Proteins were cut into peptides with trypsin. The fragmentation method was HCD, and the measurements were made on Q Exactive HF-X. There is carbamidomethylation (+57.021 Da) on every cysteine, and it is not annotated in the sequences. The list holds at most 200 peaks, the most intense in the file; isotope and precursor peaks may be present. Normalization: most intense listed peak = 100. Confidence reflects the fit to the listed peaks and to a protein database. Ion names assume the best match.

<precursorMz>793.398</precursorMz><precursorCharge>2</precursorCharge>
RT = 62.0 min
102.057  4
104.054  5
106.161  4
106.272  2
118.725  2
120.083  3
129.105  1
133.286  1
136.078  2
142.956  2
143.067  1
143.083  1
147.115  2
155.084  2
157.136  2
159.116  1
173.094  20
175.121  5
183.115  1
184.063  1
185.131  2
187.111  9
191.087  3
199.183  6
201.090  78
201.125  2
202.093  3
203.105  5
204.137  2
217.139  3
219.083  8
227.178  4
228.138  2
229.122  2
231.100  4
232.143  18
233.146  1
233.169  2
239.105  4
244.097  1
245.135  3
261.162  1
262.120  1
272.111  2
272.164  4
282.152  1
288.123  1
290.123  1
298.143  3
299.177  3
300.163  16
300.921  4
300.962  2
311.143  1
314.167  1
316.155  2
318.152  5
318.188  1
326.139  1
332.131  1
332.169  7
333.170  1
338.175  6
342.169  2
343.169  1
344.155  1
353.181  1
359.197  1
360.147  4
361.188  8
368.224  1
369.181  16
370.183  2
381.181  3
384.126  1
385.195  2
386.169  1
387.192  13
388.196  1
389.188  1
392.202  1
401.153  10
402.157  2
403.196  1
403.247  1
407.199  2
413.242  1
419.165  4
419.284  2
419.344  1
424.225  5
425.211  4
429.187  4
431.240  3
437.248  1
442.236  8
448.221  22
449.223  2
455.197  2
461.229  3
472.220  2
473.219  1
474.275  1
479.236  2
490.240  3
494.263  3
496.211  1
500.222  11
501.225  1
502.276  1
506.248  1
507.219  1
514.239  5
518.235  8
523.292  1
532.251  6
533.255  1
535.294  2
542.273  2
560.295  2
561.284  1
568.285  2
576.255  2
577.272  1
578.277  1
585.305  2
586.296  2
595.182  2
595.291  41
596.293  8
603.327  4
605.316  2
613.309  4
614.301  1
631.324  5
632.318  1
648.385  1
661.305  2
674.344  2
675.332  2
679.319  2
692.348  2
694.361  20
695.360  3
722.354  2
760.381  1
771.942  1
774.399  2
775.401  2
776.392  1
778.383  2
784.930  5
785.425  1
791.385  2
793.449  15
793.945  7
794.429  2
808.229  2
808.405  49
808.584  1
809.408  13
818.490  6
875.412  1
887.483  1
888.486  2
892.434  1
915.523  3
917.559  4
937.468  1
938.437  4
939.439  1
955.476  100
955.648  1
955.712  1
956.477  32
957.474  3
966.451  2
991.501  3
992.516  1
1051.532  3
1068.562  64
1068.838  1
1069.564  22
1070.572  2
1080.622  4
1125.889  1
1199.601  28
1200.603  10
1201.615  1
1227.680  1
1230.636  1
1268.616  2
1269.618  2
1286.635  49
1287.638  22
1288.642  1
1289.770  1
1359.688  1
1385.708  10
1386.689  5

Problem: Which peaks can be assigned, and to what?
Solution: 102.057: Imm-E, 104.054: Imm-M, 120.083: Imm-F, 159.116: VS-CO internal, 173.094: a2, 175.121: y1, 187.111: VS internal, 191.087: SM-CO internal, 201.090: b2, 201.125: EV-CO internal, 202.093: b2 isotope, 217.139: ML-CO internal, 219.083: SM internal, 229.122: EV internal, 232.143: y2, 233.146: y2 isotope, 233.169: LF-CO internal, 245.135: ML internal, 261.162: LF internal, 262.120: FN internal, 272.164: a3, 282.152: b3-H2O, 298.143: EVS-H2O internal, 300.163: b3, 316.155: EVS internal, 318.152: VSM internal, 332.169: SML internal, 333.170: SML internal isotope, 359.197: a4, 361.188: y3, 369.181: b4-H2O, 370.183: b4-H2O isotope, 387.192: b4, 388.196: b4 isotope, 392.202: MLF internal, 431.240: VSML internal, 448.221: y4, 449.223: y4 isotope, 474.275: LFNV internal, 479.236: SMLF internal, 490.240: a5, 500.222: b5-H2O, 501.225: b5-H2O isotope, 506.248: MLFN internal, 518.235: b5, 595.291: y5, 596.293: y5 isotope, 603.327: a6, 613.309: b6-H2O, 631.324: b6, 694.361: y6, 695.360: y6 isotope, 760.381: b7-H2O, 778.383: b7, 791.385: y7-NH3, 808.405: y7, 809.408: y7 isotope, 875.412: b8-NH3, 892.434: b8, 937.468: y8-H2O, 955.476: y8, 956.477: y8 isotope, 957.474: y8 2nd isotope, 991.501: b9, 1051.532: y9-NH3, 1068.562: y9, 1069.564: y9 isotope, 1070.572: y9 2nd isotope, 1199.601: y10, 1200.603: y10 isotope, 1201.615: y10 2nd isotope, 1268.616: y11-H2O, 1269.618: y11-NH3, 1286.635: y11, 1287.638: y11 isotope, 1288.642: y11 2nd isotope, 1385.708: y12

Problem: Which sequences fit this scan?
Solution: AEVSMLFNVFSEGR (confidence 99%)

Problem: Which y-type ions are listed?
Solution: y1, y2, y3, y4, y5, y6, y7, y8, y9, y10, y11 and y12.

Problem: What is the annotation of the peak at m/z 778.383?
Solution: That's b7 at m/z 778.383, in other words the first 7 residues (AEVSMLF), charge 1+.